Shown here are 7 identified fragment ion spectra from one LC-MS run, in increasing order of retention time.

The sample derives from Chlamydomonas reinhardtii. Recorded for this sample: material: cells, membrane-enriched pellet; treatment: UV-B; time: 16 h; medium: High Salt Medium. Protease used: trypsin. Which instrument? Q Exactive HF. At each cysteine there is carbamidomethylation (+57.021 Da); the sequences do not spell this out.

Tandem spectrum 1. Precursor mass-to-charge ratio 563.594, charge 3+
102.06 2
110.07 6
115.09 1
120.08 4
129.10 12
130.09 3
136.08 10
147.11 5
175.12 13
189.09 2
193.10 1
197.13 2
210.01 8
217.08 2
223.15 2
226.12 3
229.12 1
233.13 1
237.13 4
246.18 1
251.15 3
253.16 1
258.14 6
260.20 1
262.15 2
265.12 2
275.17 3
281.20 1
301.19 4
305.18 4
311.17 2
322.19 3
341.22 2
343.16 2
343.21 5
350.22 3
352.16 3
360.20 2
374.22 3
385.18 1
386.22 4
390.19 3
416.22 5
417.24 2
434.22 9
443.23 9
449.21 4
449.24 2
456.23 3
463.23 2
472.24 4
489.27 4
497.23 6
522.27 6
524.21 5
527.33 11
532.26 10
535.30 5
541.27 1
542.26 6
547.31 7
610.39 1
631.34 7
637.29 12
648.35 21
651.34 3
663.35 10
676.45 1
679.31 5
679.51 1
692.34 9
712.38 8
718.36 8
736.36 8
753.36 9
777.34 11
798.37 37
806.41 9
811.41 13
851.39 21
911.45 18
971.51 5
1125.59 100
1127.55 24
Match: SPTAASM(ox)ESYTLEGTK
Estimated confidence: 90%
Close rivals: none close
Matched intensity: 20%
Assigned peaks: y1 = 147.11 | y3 = 305.18 | y4 = 434.22 | y5 = 547.31 | y6 = 648.35 | y7 = 811.41 | y1-H2O = 129.10 | y1-NH3 = 130.09 | y4-H2O = 416.22 | y6-NH3 = 631.34 | b6-H2O = 497.23 | a3 = 258.14 | precursor-CH4SO+++ = 542.26 | imm E = 102.06 | imm Y = 136.08

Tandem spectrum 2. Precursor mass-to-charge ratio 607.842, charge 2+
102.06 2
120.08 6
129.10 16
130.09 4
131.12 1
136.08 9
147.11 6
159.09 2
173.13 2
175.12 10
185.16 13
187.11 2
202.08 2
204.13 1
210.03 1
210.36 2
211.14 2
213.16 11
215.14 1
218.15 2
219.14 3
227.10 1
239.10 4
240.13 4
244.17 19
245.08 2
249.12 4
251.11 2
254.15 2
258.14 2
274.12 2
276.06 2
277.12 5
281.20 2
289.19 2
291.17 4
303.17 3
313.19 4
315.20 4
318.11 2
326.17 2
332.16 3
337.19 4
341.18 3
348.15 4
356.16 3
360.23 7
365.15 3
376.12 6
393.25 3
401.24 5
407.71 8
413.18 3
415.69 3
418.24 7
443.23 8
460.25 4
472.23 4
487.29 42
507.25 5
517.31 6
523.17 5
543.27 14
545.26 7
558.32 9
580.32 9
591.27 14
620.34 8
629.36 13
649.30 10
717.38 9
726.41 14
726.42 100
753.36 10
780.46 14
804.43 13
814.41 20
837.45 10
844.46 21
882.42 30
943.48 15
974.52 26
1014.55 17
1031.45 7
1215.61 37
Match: VIFEPAAPVGSK
Estimated confidence: 99%
Close rivals: none close
Matched intensity: 21%
Assigned peaks: y1 = 147.11 | y3 = 291.17 | y5 = 487.29 | y6 = 558.32 | y7 = 629.36 | y8 = 726.41 | b2 = 213.16 | b3 = 360.23 | y1-H2O = 129.10 | y1-NH3 = 130.09 | y9-H2O = 837.45 | a2 = 185.16 | imm E = 102.06 | imm F = 120.08

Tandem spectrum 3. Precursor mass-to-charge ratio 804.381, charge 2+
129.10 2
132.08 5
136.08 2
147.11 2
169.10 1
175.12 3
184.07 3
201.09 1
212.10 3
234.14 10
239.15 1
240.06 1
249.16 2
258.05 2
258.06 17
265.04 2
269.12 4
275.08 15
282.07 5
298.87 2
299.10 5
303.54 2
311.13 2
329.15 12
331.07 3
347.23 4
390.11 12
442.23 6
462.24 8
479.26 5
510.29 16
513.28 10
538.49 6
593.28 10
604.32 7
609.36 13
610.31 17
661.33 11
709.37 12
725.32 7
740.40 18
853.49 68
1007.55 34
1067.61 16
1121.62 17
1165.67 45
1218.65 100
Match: NCDPNGPLMVYISK
Estimated confidence: 99%
Close rivals: none close
Matched intensity: 64%
Assigned peaks: y1 = 147.11 | y2 = 234.14 | y3 = 347.23 | y4 = 510.29 | y5 = 609.36 | y6 = 740.40 | y7 = 853.49 | y9 = 1007.55 | y10 = 1121.62 | y11 = 1218.65 | b2 = 275.08 | b3 = 390.11 | y1-H2O = 129.10 | b2-NH3 = 258.05 | int. PN = 212.10 | int. PNG = 269.12 | int. PNGPL = 479.26 | int. PLMVY = 604.32 | int. PNGPLM = 610.31 | imm Y = 136.08

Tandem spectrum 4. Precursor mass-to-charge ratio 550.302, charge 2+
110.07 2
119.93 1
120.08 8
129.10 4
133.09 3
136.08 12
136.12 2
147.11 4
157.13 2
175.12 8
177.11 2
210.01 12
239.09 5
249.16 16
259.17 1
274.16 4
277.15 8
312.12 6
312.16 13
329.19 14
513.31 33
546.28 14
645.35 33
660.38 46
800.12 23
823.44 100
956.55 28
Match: LYYFAIPGR
Estimated confidence: 99%
Close rivals: none close
Matched intensity: 64%
Assigned peaks: y1 = 175.12 | y3 = 329.19 | y5 = 513.31 | y6 = 660.38 | y7 = 823.44 | b2 = 277.15 | y3-NH3 = 312.16 | a2 = 249.16 | imm F = 120.08 | imm Y = 136.08

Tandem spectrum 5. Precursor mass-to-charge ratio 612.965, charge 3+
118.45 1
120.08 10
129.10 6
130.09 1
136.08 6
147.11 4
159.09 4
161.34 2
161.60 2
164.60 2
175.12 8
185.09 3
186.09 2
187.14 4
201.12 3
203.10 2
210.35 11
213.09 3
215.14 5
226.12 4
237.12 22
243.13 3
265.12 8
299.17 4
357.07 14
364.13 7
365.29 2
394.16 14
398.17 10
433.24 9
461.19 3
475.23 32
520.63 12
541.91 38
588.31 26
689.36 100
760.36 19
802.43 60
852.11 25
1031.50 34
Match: TYELPDGQMITIGNER
Estimated confidence: 90%
Close rivals: none close
Matched intensity: 58%
Assigned peaks: y1 = 175.12 | y4 = 475.23 | y5 = 588.31 | y6 = 689.36 | y7 = 802.43 | b2 = 265.12 | b3 = 394.16 | a2 = 237.12 | int. PD-CO = 185.09 | int. GQ = 186.09 | int. IT-CO = 187.14 | int. PD = 213.09 | int. IT = 215.14 | int. EL = 243.13 | int. PDGQ = 398.17 | imm Y = 136.08

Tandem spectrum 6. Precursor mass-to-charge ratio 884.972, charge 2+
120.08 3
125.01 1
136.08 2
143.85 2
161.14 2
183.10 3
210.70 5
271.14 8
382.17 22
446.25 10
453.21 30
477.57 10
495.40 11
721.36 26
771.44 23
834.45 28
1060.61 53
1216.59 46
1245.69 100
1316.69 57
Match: (pyro)-QAAQAAGQLLLNAPTYR
Estimated confidence: 90%
Close rivals: none close
Matched intensity: 61%
Assigned peaks: y6 = 721.36 | y7 = 834.45 | y9 = 1060.61 | y11 = 1245.69 | b4 = 382.17 | b5 = 453.21 | int. AAQ = 271.14 | imm Y = 136.08

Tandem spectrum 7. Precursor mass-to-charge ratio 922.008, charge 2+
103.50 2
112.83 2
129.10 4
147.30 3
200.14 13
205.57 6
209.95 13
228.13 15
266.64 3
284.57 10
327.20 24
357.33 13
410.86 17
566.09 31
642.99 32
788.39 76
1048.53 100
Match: NIVINQIIFPESVGGSR
Estimated confidence: 90%
Close rivals: none close
Matched intensity: 63%
Assigned peaks: y8 = 788.39 | y10 = 1048.53 | b2 = 228.13 | b3 = 327.20 | a2 = 200.14